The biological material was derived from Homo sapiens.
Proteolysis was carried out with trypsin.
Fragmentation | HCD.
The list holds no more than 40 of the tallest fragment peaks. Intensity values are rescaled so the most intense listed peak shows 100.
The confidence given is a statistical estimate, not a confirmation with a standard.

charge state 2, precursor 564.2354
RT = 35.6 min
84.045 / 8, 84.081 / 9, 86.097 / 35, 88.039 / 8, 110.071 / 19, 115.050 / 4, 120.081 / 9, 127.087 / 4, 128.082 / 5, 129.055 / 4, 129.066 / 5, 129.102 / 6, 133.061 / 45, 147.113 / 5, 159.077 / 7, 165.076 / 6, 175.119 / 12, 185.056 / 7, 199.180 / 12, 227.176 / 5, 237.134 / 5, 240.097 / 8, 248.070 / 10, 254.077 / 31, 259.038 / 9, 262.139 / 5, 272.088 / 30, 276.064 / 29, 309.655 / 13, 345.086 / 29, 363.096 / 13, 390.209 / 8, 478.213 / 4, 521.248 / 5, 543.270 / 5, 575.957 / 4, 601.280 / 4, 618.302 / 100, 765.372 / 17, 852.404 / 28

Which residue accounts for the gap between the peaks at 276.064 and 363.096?
Gap of 87.032 observed, consistent with residue mass 87.032 for serine (S).

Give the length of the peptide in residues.
The peptide has 9 residues.

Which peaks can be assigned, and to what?
  175.119 y1
  390.209 y3
  521.248 y4
  618.302 y5
  309.655 y5++
  765.372 y6
  852.404 y7
  276.064 b2
  363.096 b3
  601.280 y5-NH3
  345.086 b3-H2O
  88.039 a1
  248.070 a2
  84.045 imm. Q-NH3
  120.081 imm. F

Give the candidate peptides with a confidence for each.
DC[+57.0215]SFPMSQR [very strong]